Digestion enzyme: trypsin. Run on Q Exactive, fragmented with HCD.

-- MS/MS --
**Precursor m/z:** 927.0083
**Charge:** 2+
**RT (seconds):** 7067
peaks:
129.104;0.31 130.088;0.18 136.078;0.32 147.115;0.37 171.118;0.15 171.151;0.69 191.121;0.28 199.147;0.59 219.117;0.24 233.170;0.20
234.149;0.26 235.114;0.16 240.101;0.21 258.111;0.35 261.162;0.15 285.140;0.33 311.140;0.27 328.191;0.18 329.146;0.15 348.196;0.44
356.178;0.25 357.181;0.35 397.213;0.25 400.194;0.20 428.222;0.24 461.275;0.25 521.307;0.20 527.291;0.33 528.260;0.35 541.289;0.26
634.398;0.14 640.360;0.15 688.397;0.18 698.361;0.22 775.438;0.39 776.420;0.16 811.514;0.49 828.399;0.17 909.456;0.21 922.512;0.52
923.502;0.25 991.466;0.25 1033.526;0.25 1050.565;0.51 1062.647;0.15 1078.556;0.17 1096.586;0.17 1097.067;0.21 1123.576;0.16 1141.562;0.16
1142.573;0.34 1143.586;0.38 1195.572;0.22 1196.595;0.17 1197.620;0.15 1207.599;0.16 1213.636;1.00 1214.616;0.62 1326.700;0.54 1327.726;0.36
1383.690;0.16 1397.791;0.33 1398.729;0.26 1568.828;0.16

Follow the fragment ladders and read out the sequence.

A precursor at m/z 927.0083 with charge 2+ means a neutral mass of 1852.002 Da.

From the C-terminus, the y series, with water plus one proton (19.018) as its origin:
y1 147.115: +128.097 = K
y2 234.149: +87.034 = S
y3 348.196: +114.047 = N
y4 461.275: +113.079 = L/I
y6 688.397: +227.122 = perhaps A + R, or L/I + N, or Q + V (order unknown)
y7 775.438: +87.041 = S
y8 922.512: +147.074 = F
y9 1050.565: +128.053 = Q
y10 1213.636: +163.071 = Y
y11 1326.700: +113.064 = L/I
Gap from the last y ion to MH+: 526.31 = a gap, not read here

Reading the b ions from the N-terminus, with a proton (1.007) as the start:
b2 199.147: +198.140 = possibly V + V
b3 328.191: +129.044 = E
b5 527.291: +199.100 = perhaps A + Q (order unknown)
b6 640.360: +113.069 = L/I
b? 1078.556: +438.196 = a gap, not read here

What the steps support is (198.140 Da)E(199.100 Da)LYQFS(227.122 Da)LNSK; they leave the rest open. Mass does not tell L from I, so L stands for either.

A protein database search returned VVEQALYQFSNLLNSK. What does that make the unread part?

198.140: VV, 198.137 by calculation
199.100: QA, 199.096 by calculation
227.122: NL, 227.127 by calculation
The peptide's calculated mass is 1851.973 Da.

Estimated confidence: almost certain, 99%
Annotation:
129.10  y(1)-H2O
130.09  y(1)-NH3
136.08  imm. Y
147.12  y(1)
171.15  a(2)
199.15  b(2)
234.15  y(2)
328.19  b(3)
348.20  y(3)
357.18  internal-VEQ
428.22  internal-VEQA
461.28  y(4)
527.29  b(5)
640.36  b(6)
688.40  y(6)
775.44  y(7)
922.51  y(8)
1033.53  y(9)-NH3
1050.57  y(9)
1078.56  b(9)
1196.60  y(10)-NH3
1213.64  y(10)
1326.70  y(11)